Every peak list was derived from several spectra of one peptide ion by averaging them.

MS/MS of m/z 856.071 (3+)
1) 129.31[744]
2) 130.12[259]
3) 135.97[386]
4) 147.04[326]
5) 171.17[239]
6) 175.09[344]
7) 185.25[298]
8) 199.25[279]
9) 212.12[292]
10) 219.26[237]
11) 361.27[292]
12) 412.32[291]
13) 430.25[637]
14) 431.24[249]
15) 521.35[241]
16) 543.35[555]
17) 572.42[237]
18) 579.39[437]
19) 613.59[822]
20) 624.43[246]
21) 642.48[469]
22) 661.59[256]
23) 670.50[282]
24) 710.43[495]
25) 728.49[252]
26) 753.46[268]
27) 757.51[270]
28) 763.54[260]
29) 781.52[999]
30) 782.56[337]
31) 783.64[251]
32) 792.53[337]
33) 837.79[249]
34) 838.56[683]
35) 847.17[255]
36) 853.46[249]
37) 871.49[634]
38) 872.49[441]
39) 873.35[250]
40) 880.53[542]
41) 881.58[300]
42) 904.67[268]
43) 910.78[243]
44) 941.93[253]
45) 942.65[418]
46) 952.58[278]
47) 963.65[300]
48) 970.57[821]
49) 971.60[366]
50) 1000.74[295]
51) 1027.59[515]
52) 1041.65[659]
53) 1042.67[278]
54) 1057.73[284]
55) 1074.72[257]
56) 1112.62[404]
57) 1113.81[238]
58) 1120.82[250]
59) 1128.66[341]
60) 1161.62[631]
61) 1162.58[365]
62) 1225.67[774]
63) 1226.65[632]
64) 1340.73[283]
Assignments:
y3 +LTK	361.27
y5 +SM	579.39
y6 +M	710.43
y7 +A	781.52
y8 +V	880.53
y9 +M[Oxidation]	1027.59
y10 +T	1128.66
y11 +P	1225.67
y12 +N[Deamidated]	1340.73
y14^2+ +AN	763.54
b3 +EYH	430.25
b4 +L	543.35
b5 +V	642.48
b6 +D	757.51
b8 +GG	871.49
b9 +V	970.57
b10 +A	1041.65
b10^2+	521.35
b11 +A	1112.62
b3-H2O	412.32
b5-H2O	624.43
b8-H2O	853.46
b9-H2O	952.58
y11^2+ or b12^2+	613.59
Imm-Y	135.97
b3 13C	431.24
y7 13C	782.56
b8 13C	872.49
y8 13C	881.58
b9 13C	971.60
b10 13C	1042.67
b11 13C	1113.81
Top hit: EYHLVDGGVAANN[Deamidated]PTM[Oxidation]VAMSMLTK [leaning]; alternatively EYHLVDGGVAAN[Deamidated]NPTM[Oxidation]VAMSMLTK [doubtful]

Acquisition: Material from Zea mays was analysed. Fragmented by HCD. MS2 resolution: low (0.5 m/z tolerance).